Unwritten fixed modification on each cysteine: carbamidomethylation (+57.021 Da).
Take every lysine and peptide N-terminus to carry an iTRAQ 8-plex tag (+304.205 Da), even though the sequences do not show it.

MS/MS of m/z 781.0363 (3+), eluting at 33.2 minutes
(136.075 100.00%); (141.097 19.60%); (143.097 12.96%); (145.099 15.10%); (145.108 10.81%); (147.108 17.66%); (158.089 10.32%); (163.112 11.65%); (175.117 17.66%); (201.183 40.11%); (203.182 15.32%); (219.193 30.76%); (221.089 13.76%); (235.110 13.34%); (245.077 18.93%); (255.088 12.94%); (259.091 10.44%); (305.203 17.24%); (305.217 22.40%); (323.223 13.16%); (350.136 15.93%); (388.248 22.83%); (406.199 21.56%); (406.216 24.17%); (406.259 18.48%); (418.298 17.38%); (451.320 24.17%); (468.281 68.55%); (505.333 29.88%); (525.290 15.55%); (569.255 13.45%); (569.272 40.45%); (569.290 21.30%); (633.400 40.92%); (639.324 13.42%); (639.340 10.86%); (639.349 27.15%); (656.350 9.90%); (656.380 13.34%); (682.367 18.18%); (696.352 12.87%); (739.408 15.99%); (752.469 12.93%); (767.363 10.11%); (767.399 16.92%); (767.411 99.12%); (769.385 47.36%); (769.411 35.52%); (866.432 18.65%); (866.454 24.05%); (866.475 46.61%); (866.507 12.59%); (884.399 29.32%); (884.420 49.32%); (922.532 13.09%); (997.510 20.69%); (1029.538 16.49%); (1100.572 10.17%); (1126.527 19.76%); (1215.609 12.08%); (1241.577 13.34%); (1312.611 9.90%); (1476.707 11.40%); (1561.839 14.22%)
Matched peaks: 136.075 (Y immonium), 175.117 (y1), 305.217 (tag ion), 350.136 (YAD internal), 406.199 (y4), 468.281 (b1), 525.290 (b2), 569.272 (y5), 639.340 (b3), 682.367 (y6), 739.408 (a4), 767.399 (b4), 769.385 (y7), 866.475 (b5), 884.420 (y8), 997.510 (y9), 1029.538 (b6), 1100.572 (b7), 1126.527 (y10), 1215.609 (b8), 1241.577 (y11), 1312.611 (y12)
Top hit: YGNQVYADELDSLYGSSR
Assignment confidence: 99%
PTMs: only the fixed ones | Elemental formula: C95[13C]7H153N26[15N]O36 | Share of listed intensity explained: 42% | Bonds covered: 15 of 17 | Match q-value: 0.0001 | Protein's organism: Arachis hypogaea

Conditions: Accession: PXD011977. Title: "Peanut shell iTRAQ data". The sample derives from Arachis hypogaea. Experimental condition: run type: fraction series; material: shell; extract: high-pH reversed-phase peptide fraction; itraq channels: mixed treatment conditions. The proteins had been digested by trypsin. For these measurements the instrument was TripleTOF 5600.